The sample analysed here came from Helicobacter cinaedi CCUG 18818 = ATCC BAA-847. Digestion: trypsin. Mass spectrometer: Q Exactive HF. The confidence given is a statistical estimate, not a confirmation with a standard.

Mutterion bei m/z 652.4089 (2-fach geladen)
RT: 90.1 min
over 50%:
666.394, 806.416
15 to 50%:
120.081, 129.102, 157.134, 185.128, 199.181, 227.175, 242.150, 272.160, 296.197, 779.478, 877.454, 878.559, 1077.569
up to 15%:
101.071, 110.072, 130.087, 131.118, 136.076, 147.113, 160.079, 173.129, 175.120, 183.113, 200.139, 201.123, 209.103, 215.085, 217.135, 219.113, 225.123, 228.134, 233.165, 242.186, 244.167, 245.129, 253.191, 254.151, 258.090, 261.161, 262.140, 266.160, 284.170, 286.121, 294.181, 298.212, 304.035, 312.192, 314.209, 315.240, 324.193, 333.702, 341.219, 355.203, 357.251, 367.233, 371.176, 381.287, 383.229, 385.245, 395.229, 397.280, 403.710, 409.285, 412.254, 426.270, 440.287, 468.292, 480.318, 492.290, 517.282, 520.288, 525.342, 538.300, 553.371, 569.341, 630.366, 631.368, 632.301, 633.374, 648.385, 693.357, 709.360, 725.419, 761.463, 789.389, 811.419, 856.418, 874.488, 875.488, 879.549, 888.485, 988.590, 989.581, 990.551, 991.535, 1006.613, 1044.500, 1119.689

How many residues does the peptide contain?
Its length is 12 residues.

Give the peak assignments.
y1 (147.11), y2 (284.17), y3 (355.20), y4 (468.29), y5 (569.34), y6 (666.39), y6++ (333.70), y7 (779.48), y8 (878.56), y9 (1006.61), y10 (1119.69), b2 (185.13), b3 (298.21), b4 (426.27), b5 (525.34), y1-H2O (129.10), y1-NH3 (130.09), y2-H2O (266.16), y6-H2O (648.39), y7-H2O (761.46), y9-H2O (988.59), y9-NH3 (989.58), a2 (157.13), int IPT-H2O (294.18), int IPT (312.19), int LQV (341.22), int PTIA (383.23), int PTIAH (520.29), Q immonium (101.07), H immonium (110.07)

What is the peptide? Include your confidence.
ALLQVIPTIAHK
Confidence in the match: almost certain, 99%
Probable co-eluting peptide: MTAIYGDLPPVK (2+), giving y4 (440.29), y5 (553.37), y7 (725.42), y8 (888.49)